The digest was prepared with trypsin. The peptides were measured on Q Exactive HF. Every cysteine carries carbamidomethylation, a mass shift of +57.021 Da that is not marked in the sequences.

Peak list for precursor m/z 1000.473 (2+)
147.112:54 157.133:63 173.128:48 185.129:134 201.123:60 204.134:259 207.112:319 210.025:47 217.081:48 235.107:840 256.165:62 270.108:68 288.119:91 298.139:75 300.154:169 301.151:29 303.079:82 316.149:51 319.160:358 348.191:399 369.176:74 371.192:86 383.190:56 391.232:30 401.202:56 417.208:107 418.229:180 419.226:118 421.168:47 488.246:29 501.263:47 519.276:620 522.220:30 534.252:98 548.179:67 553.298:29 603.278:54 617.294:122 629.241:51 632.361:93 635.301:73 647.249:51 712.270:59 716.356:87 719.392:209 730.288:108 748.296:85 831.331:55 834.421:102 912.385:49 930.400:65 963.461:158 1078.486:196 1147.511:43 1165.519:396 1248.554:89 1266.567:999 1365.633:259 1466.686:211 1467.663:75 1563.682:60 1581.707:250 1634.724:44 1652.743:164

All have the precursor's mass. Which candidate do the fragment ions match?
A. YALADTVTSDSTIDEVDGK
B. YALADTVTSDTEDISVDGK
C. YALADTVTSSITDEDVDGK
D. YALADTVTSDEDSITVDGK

Candidate D: YALADTVTSDEDSITVDGK. Ion types: b and y; matched: 17 for A, 17 for B, 17 for C and 21 for D.

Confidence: very high, 99%
What each peak is: 147.11 [y1], 157.13 [AL-CO internal], 173.13 [TV-CO internal], 185.13 [AL internal], 201.12 [TV internal], 204.13 [y2], 207.11 [a2], 217.08 [DT internal], 235.11 [b2], 256.17 [ALA internal], 270.11 [ADT-H2O internal], 288.12 [ADT internal], 298.14 [DTV-H2O internal], 300.15 [LAD internal], 301.15 [y3-H2O], 316.15 [DTV internal], 319.16 [y3], 348.19 [b3], 371.19 [ALAD internal], 391.23 [a4], 401.20 [y4-NH3], 418.23 [y4], 419.23 [b4], 501.26 [y5-H2O], 519.28 [y5], 534.25 [b5], 617.29 [b6-H2O], 632.36 [y6], 635.30 [b6], 716.36 [b7-H2O], 719.39 [y7], 834.42 [y8], 963.46 [y9], 1078.49 [y10], 1147.51 [y11-H2O], 1165.52 [y11], 1248.55 [y12-H2O], 1266.57 [y12], 1365.63 [y13], 1466.69 [y14], 1581.71 [y15], 1634.72 [y16-H2O], 1652.74 [y16]